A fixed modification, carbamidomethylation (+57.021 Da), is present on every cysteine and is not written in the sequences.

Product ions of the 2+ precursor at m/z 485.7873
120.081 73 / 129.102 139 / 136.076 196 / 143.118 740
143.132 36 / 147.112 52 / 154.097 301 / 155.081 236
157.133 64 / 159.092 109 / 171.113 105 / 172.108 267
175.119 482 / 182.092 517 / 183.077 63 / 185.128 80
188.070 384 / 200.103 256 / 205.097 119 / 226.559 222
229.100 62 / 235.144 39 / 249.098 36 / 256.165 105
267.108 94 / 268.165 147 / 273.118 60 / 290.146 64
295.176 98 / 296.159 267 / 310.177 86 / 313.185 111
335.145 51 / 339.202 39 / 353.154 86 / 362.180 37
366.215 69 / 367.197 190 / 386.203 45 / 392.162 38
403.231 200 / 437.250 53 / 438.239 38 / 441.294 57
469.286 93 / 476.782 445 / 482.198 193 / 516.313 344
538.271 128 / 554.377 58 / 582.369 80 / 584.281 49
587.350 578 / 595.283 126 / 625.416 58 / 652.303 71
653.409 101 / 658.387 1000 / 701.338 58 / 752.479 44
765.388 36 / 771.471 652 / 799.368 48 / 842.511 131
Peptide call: QAIAALIDR
Reliability: weak
Alternatives: QALAALIDR (weak)
Neutral mass: 969.560 Da
Annotated peaks (top candidate): 175.12 (y1); 290.15 (y2); 403.23 (y3); 516.31 (y4); 587.35 (y5); 658.39 (y6); 771.47 (y7); 842.51 (y8); 200.10 (b2); 313.19 (b3); 273.12 (y2-NH3); 386.20 (y3-NH3); 182.09 (b2-H2O); 183.08 (b2-NH3); 295.18 (b3-H2O); 296.16 (b3-NH3); 366.22 (b4-H2O); 367.20 (b4-NH3); 437.25 (b5-H2O); 438.24 (b5-NH3); 172.11 (a2); 476.78 (prec-H2O++); 157.13 (AI-CO internal); 185.13 (AI internal); 256.17 (AIA internal)
Likely also present: LRAGAIAVYPMYK (3+), giving 147.11 (y1); 310.18 (y2); 469.29 (b5); 538.27 (y4); 582.37 (b6); 653.41 (b7); 752.48 (b8)

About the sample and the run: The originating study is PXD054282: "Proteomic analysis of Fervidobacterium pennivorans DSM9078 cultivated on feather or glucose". The sample was obtained from Fervidobacterium pennivorans DSM 9078. Sample details: strain: DSM 9078; genome: CP003260. Digested with trypsin. The measurements were made on Orbitrap Exploris 480.